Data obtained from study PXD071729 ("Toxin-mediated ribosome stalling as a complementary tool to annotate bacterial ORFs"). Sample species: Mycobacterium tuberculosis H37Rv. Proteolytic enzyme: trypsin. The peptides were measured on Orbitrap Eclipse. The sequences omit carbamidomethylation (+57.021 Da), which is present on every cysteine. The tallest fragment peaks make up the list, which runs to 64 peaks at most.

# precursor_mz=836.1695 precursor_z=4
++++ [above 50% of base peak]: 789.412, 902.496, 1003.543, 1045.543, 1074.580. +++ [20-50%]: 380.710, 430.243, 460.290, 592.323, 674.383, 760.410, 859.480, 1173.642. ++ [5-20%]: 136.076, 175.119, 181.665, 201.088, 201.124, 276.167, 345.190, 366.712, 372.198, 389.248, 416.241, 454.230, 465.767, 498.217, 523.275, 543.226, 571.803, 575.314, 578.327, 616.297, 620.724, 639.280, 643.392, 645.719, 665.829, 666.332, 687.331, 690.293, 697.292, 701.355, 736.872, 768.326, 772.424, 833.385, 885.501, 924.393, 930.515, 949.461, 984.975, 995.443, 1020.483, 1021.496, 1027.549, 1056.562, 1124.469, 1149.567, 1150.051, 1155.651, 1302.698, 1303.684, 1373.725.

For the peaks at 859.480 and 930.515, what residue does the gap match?
Observed difference: 71.035. Matching residue: alanine (A). Residue mass: 71.037.

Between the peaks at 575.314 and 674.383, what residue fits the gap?
The gap equals 99.069 and corresponds to valine (V), which has a residue mass of 99.068.

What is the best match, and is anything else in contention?
1) VLHQNPAVADPMGAAFDYAAEVATIDVDALTR, very high, 99%

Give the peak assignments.
136.076,immonium Y
175.119,y1+
201.088,internal AE
276.167,y2+
345.190,b6++
372.198,b7-NH3++
380.710,b7++
389.248,y3+
430.243,b8++
454.230,internal PAVAD
460.290,y4+
465.767,b9++
523.275,b10++
571.803,b11++
575.314,y5+
578.327,y11-H2O++
592.323,b5+
665.829,b13++
666.332,b13++ isotope
674.383,y6+
701.355,b14++
736.872,b15++
760.410,b7+
789.412,y7+
859.480,b8+
902.496,y8+
930.515,b9+
949.461,b18++
984.975,b19++
1003.543,y9+
1020.483,b20++
1045.543,b10+
1056.562,y10-H2O+
1074.580,y10+
1155.651,y11-H2O+
1173.642,y11+
1302.698,y12+
1373.725,y13+

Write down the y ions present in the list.
y1, y2, y3, y4, y5, y6, y7, y8, y9, y10, y11, y12 and y13.